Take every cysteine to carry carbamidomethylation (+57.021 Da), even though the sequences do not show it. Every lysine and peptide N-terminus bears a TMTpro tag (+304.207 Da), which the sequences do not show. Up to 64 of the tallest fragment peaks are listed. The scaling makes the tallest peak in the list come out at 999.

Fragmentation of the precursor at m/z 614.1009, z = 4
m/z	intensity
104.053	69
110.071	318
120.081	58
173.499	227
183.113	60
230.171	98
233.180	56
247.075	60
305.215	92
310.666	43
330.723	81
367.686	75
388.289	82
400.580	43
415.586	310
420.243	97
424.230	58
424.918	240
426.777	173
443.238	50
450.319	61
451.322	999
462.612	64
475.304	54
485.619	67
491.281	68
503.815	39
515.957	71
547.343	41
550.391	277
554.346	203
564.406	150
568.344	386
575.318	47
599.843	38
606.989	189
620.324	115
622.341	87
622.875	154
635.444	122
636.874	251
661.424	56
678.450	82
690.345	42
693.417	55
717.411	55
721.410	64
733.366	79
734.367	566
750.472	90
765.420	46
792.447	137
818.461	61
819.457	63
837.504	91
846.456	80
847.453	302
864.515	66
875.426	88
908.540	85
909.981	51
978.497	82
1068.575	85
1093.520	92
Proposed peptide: DKPWHICASDAIK, probability 0.99
Theoretical neutral mass: 2452.3718 Da; Precursor mass error: +1.1 ppm; Backbone bonds with an ion: 12 of 12; Species: Mus musculus; Order not fixed by the main ion series: none
Matched peaks: 110.07 = imm. H, 305.22 = whole tag, 420.24 = b(1), 424.92 = b(5)(3+), 426.78 = b(2)(2+), 451.32 = y(1), 462.61 = b(6)(3+), 475.30 = b(3)(2+), 515.96 = b(7)(3+), 564.41 = y(2), 568.34 = b(4)(2+), 606.99 = b(10)(3+), 635.44 = y(3), 636.87 = b(5)(2+), 693.42 = b(6)(2+), 750.47 = y(4), 837.50 = y(5), 908.54 = y(6), 909.98 = b(10)(2+), 1068.58 = y(7)
Looks chimeric with: GEENLMDAQVK, 3+, precursor 614.67. Ions: 491.28 = b(2), 550.39 = y(2), 620.32 = b(3), 678.45 = y(3), 734.37 = b(4), 847.45 = b(5), 864.52 = y(5), 978.50 = b(6), 1093.52 = b(7)

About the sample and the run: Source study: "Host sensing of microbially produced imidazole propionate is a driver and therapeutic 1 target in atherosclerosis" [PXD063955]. Species of origin: Mus musculus. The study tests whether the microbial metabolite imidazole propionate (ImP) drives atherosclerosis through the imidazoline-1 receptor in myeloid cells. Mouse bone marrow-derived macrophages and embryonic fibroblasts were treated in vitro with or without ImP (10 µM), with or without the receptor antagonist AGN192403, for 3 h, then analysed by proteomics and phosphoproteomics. Proteolysis was carried out with trypsin. Mass spectrometer: Orbitrap Fusion. Fragmentation method: HCD.